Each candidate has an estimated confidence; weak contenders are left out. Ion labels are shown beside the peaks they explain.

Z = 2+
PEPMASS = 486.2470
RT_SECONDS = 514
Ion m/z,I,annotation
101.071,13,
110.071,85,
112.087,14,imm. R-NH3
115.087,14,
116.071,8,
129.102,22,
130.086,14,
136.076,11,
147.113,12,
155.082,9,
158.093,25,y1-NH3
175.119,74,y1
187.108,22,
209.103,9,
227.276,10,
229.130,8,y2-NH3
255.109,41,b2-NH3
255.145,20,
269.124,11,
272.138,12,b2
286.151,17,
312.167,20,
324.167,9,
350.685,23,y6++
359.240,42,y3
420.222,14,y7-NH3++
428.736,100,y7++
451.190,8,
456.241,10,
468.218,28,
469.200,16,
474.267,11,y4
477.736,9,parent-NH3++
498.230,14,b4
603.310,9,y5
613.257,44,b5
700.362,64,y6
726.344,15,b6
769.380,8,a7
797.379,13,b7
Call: DRPEDLAR - good, 90%
PTMs: none
Formula: C39H66N14O15
Calculated mass: 970.4832 Da
Error: -3.9 ppm
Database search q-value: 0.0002
Peptide ends: one end was not made by the enzyme

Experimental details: The protease used was trypsin. Fragmentation = HCD.